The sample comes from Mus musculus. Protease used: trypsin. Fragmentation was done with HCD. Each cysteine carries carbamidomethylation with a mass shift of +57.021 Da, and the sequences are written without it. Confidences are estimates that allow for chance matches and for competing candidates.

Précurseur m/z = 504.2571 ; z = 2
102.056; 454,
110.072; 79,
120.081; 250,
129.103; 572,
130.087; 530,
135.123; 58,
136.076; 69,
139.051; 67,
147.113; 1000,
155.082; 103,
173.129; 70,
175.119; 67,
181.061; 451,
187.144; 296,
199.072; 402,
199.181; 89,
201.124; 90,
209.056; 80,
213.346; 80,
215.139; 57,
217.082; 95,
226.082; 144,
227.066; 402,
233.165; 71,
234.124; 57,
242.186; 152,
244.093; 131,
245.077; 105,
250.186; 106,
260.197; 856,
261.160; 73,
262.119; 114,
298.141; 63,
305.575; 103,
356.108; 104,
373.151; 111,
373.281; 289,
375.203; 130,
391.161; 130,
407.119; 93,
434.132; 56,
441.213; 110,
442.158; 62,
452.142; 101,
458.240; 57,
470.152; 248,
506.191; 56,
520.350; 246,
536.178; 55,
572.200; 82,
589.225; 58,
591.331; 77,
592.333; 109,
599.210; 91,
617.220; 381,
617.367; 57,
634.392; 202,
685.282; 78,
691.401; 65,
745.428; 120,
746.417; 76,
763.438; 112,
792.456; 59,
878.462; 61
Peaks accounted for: 102.056 a_1; 120.081 immonium F; 129.103 y_1-H2O; 130.087 y_1-NH3; 147.113 y_1; 217.082 a_2; 226.082 EN-H2O internal; 227.066 b_2-H2O; 233.165 FI-CO internal; 234.124 NF-CO internal; 242.186 y_2-H2O; 244.093 EN internal; 245.077 b_2; 260.197 y_2; 261.160 FI internal; 262.119 NF internal; 356.108 b_3-H2O; 373.151 ENF-H2O internal; 373.281 y_3; 375.203 NFI internal; 391.161 ENF internal; 470.152 b_4-H2O; 506.191 DENF internal; 520.350 y_4; 617.220 b_5-H2O; 617.367 y_5-NH3; 634.392 y_5; 745.428 y_6-H2O; 763.438 y_6; 878.462 y_7
Interpretation: EDENFILK
Conf.: 99%
Chemical formula: C45H70N10O16
Calculated monoisotopic mass: 1006.4971 Da
Bond coverage: 7 of 7
Source protein: Peptidyl-prolyl cis-trans isomerase A (Ppia, P17742)
Peptide ends: one end was not made by the enzyme
Order not shown by the fragments: none